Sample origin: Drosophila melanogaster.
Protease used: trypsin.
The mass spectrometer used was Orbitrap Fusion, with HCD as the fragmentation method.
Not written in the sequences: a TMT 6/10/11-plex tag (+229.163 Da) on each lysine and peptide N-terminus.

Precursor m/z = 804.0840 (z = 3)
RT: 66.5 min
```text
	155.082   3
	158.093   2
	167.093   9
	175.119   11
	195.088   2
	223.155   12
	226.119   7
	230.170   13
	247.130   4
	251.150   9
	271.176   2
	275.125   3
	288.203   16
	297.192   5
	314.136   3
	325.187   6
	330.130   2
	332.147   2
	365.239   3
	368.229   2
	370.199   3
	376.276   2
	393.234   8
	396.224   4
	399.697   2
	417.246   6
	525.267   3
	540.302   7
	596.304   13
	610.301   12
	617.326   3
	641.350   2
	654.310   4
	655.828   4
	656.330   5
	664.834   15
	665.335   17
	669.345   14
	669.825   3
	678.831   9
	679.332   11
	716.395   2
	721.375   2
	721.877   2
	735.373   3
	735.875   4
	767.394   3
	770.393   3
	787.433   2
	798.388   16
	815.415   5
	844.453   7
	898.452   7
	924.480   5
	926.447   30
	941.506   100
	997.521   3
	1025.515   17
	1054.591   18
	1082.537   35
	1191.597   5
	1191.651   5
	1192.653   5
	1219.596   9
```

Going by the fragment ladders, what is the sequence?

The precursor at m/z 804.0840 with charge 3+ has a neutral mass of 2409.230 Da.

Here is the y series, read from the C-terminus and starting from water plus a proton (19.018):
y1 175.119: +156.101 = R
y2 288.203: +113.084 = L/I
y3 417.246: +129.043 = E
y5 617.326: +200.080 = perhaps A + E, or C + P (order unknown)
y6 716.395: +99.069 = V
y7 787.433: +71.038 = A
y8 844.453: +57.020 = G
y9 941.506: +97.053 = P
y10 1054.591: +113.085 = L/I
y11 1191.651: +137.060 = H
MH+ minus the last y ion: 1218.59 = a gap, left open

b ladder (N-terminus first), start = proton (1.007):
b1 393.234: +392.227 = Y with the terminal +229.16
b2 540.302: +147.068 = F
b3 669.345: +129.043 = E
b4 798.388: +129.043 = E
b5 926.447: +128.059 = Q
b6 1025.515: +99.068 = V
b7 1082.537: +57.022 = G
b8 1219.596: +137.059 = H

That gives YFEEQVGHHLPGAV[gap 200.080]ELR; these steps do not settle the rest. L stands for leucine or isoleucine, which have the same mass.

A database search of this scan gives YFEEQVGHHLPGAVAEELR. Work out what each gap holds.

200.080 = AE (calculated 200.080)
Calculated mass 2409.228 Da; observed 2409.230 Da.

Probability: 99%
Fragment assignments: 941.506 is y9; 1082.537 is b7; 926.447 is b5; 1054.591 is y10; 1025.515 is b6; 798.388 is b4; 288.203 is y2; 669.345 is b3; 230.170 is intact tag; 223.155 is HL-28 internal; 610.301 is b8^2; 175.119 is y1; 679.332 is b9^2 isotope; 167.093 is GH-28 internal; 1219.596 is b8; 678.831 is b9^2; 251.150 is HL internal; 393.234 is b1; 898.452 is a5; 226.119 is PGA internal; 844.453 is y8; 540.302 is b2; 325.187 is PGAV internal; 417.246 is y3; 924.480 is y9-17; 1192.653 is y11 isotope; 1191.597 is a8; 1191.651 is y11; 735.875 is b10^2 isotope; 247.130 is HH-28 internal; 396.224 is PGAVA internal; 770.393 is a4; 275.125 is HH internal; 525.267 is PGAVAE internal; 617.326 is y5; 365.239 is a1; 669.825 is b9-18^2; 997.521 is a6; 735.373 is b10^2; 155.082 is PG internal; 271.176 is y2-17; 158.093 is y1-17; 716.395 is y6; 641.350 is a3; 787.433 is y7; 332.147 is GHH internal; 195.088 is GH internal; 330.130 is AEE internal